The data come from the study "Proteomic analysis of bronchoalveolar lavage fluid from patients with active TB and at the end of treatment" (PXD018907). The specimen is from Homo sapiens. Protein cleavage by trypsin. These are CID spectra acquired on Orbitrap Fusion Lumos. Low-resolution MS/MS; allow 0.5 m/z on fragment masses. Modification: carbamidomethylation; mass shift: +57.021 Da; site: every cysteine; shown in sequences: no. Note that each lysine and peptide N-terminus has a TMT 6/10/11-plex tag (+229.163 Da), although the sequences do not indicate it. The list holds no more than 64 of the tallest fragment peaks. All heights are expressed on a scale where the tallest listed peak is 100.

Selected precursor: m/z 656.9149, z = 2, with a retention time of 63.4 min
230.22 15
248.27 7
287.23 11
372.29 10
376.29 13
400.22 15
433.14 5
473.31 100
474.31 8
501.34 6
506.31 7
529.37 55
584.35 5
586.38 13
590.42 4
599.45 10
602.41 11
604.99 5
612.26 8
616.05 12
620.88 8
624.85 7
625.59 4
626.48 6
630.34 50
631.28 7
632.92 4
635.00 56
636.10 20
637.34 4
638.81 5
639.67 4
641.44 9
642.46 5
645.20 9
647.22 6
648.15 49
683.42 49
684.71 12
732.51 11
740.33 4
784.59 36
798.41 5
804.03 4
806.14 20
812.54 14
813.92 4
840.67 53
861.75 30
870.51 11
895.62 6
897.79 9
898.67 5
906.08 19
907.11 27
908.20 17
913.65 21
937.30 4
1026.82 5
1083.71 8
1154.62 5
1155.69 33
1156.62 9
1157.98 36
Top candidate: GIETPLPK
Conf.: secure, 99%
Competing matches: none
Calculated mass: 1311.8168 Da; Precursor mass error: -1.2 ppm; Matched intensity: 51%; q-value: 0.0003; Protein match: Intercellular adhesion molecule 1 (ICAM1, P05362); Taxon: Homo sapiens; Stretches of unproven order: none
Ions assigned: 376.29 [y1], 473.31 [y2], 586.38 [y3], 683.42 [y4], 784.59 [y5], 913.65 [y6], 287.23 [b1], 400.22 [b2], 529.37 [b3], 630.34 [b4], 840.67 [b6], 895.62 [y6-H2O], 372.29 [a2], 501.34 [a3], 602.41 [a4], 812.54 [a6], 648.15 [prec-H2O 2+], 474.31 [y2 iso1], 631.28 [b4 iso1]